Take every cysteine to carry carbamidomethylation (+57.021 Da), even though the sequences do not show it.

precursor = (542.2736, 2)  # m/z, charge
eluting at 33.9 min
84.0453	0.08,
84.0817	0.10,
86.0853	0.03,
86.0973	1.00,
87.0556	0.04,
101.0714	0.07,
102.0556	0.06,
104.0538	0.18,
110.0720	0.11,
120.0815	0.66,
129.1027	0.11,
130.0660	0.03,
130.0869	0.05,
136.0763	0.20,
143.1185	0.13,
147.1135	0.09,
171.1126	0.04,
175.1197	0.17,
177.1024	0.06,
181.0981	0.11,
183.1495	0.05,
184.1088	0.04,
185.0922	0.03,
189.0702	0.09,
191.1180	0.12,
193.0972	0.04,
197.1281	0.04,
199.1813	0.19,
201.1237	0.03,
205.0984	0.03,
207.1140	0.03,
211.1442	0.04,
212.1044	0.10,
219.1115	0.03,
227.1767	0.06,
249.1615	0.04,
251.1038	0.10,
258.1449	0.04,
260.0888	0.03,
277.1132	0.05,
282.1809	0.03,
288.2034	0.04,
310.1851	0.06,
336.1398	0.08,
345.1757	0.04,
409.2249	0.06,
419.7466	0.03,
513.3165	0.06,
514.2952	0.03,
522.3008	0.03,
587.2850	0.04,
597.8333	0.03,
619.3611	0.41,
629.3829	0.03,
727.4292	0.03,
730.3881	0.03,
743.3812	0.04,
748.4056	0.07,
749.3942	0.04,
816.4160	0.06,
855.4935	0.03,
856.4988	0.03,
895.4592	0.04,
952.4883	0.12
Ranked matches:
#1 MGFEPLAYR (almost certain, 99%)
Theoretical neutral mass: 1082.5219 Da
Intensity explained: 60%
Cleavages seen: 7 of 8
Species: Homo sapiens
Precursor neutral mass: 1082.533 Da
Ion assignments: y1 175.1197 | y3 409.2249 | y4 522.3008 | y5 619.3611 | y5++ 310.1851 | y6 748.4056 | y7 895.4592 | y8 952.4883 | b2 189.0702 | b3 336.1398 | y6-H2O 730.3881 | int. GF-CO 177.1024 | int. PL-CO 183.1495 | int. GF 205.0984 | int. PL 211.1442 | int. PLA 282.1809 | imm E-H2O 84.0453 | imm L/I 86.0973 | imm E 102.0556 | imm M 104.0538 | imm F 120.0815 | imm Y 136.0763

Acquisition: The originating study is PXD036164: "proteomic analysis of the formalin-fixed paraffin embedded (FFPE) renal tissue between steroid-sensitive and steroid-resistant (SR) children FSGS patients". Sample organism: Homo sapiens. Conditions of this sample: material: kidney biopsy, formalin-fixed paraffin-embedded; clinical group: focal segmental glomerulosclerosis (children). Protease used: trypsin. Spectra from Q Exactive HF, fragmentation method HCD.